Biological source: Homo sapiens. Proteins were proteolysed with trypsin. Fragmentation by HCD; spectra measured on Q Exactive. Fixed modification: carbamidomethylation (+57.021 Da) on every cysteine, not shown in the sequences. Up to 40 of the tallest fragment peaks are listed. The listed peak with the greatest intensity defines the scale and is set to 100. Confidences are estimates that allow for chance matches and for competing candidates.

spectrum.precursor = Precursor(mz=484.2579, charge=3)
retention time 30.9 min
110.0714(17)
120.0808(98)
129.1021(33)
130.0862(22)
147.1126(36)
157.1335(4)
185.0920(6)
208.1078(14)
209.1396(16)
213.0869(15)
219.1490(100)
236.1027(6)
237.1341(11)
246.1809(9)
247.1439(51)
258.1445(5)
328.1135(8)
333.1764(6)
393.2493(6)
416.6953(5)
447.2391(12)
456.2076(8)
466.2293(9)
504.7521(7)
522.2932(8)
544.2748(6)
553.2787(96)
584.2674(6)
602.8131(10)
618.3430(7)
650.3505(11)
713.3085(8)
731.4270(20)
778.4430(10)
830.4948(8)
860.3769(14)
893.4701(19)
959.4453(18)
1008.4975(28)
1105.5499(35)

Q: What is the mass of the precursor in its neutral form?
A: 1449.752 Da, the result of (m/z minus 1.00728) times 3.

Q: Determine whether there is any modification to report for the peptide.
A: The answer is no.

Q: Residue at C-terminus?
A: Lysine (K)

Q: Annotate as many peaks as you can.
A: immonium F (120.0808) | y1-H2O (129.1021) | y1-NH3 (130.0862) | y1 (147.1126) | internal PD-CO (185.0920) | internal PD (213.0869) | a2 (219.1490) | y2 (246.1809) | b2 (247.1439) | internal PDD (328.1135) | y3 (393.2493) | y7 2+ (447.2391) | internal PDDK (456.2076) | y8 2+ (504.7521) | y4 (522.2932) | y9-H2O 2+ (544.2748) | y9 2+ (553.2787) | internal PDDKQ (584.2674) | y10 2+ (602.8131) | y5 (650.3505) | internal PDDKQE (713.3085) | y6 (778.4430) | y7 (893.4701) | y8 (1008.4975) | y9 (1105.5499)

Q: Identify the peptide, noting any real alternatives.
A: VFVPDDKQEFVK, 0.99